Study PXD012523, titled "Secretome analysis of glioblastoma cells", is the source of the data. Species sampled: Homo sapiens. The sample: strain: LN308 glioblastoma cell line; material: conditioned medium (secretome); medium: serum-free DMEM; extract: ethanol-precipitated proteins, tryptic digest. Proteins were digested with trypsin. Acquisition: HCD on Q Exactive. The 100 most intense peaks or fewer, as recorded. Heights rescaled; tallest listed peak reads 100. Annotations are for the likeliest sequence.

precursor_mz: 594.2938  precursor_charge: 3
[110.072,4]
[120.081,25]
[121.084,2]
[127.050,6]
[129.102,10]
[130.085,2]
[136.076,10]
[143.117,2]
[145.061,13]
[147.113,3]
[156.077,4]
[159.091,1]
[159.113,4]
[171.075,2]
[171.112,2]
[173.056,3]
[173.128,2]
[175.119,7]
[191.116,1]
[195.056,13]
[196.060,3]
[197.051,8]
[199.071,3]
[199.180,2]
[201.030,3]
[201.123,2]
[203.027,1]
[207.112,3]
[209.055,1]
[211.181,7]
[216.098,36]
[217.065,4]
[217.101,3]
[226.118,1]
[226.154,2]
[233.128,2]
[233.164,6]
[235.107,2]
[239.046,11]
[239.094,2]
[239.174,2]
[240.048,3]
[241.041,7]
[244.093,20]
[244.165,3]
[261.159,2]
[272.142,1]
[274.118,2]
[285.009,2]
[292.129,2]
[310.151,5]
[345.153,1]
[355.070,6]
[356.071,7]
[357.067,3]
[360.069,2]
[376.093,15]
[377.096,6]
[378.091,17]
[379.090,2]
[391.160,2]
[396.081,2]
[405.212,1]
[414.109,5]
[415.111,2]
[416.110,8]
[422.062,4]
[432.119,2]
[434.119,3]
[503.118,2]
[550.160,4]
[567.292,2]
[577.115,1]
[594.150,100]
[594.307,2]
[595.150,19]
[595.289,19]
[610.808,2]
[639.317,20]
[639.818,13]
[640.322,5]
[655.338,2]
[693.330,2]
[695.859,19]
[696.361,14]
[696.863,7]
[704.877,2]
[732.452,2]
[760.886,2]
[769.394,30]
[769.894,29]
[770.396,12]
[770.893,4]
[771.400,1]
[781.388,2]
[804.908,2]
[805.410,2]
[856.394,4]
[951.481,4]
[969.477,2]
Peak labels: 175.119 = y1, 567.292 = y8^2, 610.808 = y9^2, 639.317 = y10^2, 695.859 = y11^2, 769.394 = y12^2, 804.908 = y13^2, 173.056 = b1, 244.093 = b2, 391.160 = b3, 693.330 = y5-NH3, 856.394 = y6-NH3, 969.477 = y7-NH3, 760.886 = y12-NH3^2, 145.061 = a1, 216.098 = a2, 143.117 = int. LG-CO, 171.112 = int. LG, 207.112 = int. SF-CO, 233.164 = int. FL-CO, 235.107 = int. SF, 261.159 = int. FL, 274.118 = int. GSF-H2O, 292.129 = int. GSF, 405.212 = int. FLGS, 120.081 = immonium F, 136.076 = immonium Y, 121.084 = immonium F+i, 217.101 = a2+i, 639.818 = y10^2+i, 640.322 = y10^2+2i, 696.361 = y11^2+i, 696.863 = y11^2+2i, 769.894 = y12^2+i, 770.396 = y12^2+2i, 770.893 = y12^2+3i, 805.410 = y13^2+i
Best match: [Carbamidomethyl]-DAFLGSFLYEYSRR
Probability correct: 70%
Other contenders: D[Carbamidomethyl]AFLGSFLYEYSRR, 20%
Species: Bos taurus | Precursor neutral mass: 1779.860 Da